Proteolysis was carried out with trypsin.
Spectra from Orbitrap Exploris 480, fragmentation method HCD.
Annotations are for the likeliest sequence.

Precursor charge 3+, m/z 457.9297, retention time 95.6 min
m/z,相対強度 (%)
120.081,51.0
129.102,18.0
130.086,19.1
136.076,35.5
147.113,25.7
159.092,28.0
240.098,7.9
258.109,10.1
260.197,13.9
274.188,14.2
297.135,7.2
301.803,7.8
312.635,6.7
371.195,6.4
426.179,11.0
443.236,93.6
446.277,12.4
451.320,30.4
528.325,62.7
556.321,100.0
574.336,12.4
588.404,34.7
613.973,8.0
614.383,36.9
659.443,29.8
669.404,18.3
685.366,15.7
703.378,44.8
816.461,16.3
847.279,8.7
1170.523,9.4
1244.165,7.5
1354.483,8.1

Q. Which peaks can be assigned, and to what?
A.
556.321: b6
443.236: b5
528.325: a6
703.378: y5
159.092: W immonium
147.113: y1
130.086: y1-NH3
669.404: b7
129.102: y1-H2O
816.461: y6
685.366: y5-H2O
260.197: y2
446.277: y3
574.336: y4
258.109: internal EQ
240.098: internal EQ-H2O
371.195: internal LEQ

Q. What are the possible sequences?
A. RGTAGLLEQWLK
Match confidence: 0.99
Close rivals: none found

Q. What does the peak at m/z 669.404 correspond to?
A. What appears at m/z 669.404 is b7, namely the first 7 residues (RGTAGLL), charge 1+.

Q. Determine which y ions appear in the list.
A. y1, y2, y3, y4, y5 and y6.